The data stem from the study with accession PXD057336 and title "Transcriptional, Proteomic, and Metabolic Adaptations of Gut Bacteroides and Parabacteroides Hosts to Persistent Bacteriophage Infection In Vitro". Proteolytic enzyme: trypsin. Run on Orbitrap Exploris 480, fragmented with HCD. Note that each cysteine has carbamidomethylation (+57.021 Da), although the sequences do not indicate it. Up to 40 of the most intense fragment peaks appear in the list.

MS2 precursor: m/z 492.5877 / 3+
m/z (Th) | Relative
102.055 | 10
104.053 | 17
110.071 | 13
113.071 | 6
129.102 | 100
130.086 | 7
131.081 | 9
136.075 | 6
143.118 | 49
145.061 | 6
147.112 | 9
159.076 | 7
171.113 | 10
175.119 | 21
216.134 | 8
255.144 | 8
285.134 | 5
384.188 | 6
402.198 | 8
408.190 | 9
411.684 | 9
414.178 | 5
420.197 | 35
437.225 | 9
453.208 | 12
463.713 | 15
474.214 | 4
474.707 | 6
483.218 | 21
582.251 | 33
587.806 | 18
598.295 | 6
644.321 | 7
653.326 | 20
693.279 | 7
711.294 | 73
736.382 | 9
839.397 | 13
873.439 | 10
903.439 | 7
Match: GLMTTVHSTTATQK (prob. 90%)
PTMs: none | Theoretical neutral mass: 1474.7450 Da | Mass error: -2.5 ppm | Intensity explained: 45% | Bond coverage: 5 of 13 | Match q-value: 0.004 | Termini: one end was not made by the enzyme | Order taken from the database: G1-L2, T4-V6, S8-Q13
Interpreted peaks: 104.053 is imm(M), 110.071 is imm(H), 129.102 is y1-H2O, 130.086 is y1-NH3, 143.118 is a2, 147.112 is y1, 171.113 is b2, 402.198 is int TATQ, 437.225 is y8++, 587.806 is y11++, 644.321 is y12-H2O++, 653.326 is y12++, 736.382 is y7, 873.439 is y8